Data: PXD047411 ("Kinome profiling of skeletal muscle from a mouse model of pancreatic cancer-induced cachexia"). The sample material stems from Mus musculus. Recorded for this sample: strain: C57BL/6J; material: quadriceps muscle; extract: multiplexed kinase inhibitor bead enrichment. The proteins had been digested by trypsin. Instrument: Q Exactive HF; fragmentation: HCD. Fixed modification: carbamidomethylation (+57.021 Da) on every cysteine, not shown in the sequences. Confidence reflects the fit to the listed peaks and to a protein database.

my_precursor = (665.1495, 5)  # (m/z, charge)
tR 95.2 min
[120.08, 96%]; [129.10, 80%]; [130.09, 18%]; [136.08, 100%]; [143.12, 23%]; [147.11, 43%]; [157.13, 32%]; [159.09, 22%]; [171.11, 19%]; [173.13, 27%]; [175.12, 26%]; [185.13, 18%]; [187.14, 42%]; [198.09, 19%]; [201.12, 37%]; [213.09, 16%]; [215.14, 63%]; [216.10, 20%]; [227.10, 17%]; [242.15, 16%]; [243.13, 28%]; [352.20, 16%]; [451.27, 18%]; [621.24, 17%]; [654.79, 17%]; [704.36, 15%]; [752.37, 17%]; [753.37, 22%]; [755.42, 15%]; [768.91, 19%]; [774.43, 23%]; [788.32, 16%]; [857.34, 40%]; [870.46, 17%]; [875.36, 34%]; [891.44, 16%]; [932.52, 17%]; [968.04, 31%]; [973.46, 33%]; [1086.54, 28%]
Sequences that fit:
#1 TEHGYEASIAGSAIATLQKELSATSSTQKITK, toss-up
Precursor neutral mass: 3320.711 Da
Marked peaks: y1-H2O 129.10 | y1-NH3 130.09 | Imm-Y 136.08 | y1 147.11 | int. AGS-H2O 198.09 | b2-H2O 213.09 | int. AGS 216.10 | int. IAG 242.15 | b22^3 753.37 | b7 788.32 | b8-H2O 857.34 | b8 875.36 | y17^2 932.52 | y18^2 968.04